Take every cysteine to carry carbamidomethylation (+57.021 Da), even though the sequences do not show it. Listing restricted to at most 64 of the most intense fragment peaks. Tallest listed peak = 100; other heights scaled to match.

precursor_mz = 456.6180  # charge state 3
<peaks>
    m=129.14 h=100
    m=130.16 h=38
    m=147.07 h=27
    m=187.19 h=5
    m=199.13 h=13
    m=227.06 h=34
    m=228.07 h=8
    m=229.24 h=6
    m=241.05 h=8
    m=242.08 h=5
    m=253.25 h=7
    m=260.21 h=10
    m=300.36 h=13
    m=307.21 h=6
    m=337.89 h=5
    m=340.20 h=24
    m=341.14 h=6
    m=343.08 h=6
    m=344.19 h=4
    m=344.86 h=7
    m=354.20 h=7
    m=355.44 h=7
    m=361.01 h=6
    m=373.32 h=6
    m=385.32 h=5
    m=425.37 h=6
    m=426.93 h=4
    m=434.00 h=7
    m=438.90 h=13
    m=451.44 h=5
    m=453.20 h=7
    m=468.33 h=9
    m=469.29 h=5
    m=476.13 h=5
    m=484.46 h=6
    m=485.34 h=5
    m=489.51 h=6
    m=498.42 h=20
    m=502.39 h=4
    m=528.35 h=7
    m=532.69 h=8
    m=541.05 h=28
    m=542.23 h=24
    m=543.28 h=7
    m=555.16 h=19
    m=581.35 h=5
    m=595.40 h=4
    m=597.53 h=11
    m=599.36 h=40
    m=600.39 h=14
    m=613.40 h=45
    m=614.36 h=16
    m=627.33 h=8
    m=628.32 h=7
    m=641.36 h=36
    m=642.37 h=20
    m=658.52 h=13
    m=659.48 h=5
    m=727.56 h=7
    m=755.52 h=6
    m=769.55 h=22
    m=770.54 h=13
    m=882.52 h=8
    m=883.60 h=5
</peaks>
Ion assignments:
  147.07 y1
  260.21 y2
  373.32 y3
  502.39 y4
  599.36 y5
  300.36 y5 2+
  727.56 y6
  641.36 b6
  769.55 b7
  385.32 b7 2+
  498.42 b9 2+
  555.16 b10 2+
  129.14 y1-H2O
  581.35 y5-H2O
  541.05 y10-H2O 2+
  468.33 b4-NH3
  600.39 y5 iso1
  642.37 b6 iso1
  770.54 b7 iso1
Matches:
1) IRNTGVKPEILK (99%)
Chemical formula: C61H110N18O17 | Matched intensity: 47% | Bond coverage: 6 of 11 | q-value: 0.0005 | Measured neutral mass: 1366.832 Da | Order not fixed by the main ion series: I1-V6

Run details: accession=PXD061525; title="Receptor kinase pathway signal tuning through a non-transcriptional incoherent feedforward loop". Species: Arabidopsis thaliana. The sample: treatment: mock; material: seedlings; time: 2 h treatment; extract: anti-GFP immunoprecipitate, MAKR5 gel band 60-100 kDa. The protease used was trypsin. Mass spectrometer: Orbitrap Fusion. Fragment masses are of low resolution, good to about 0.5 m/z.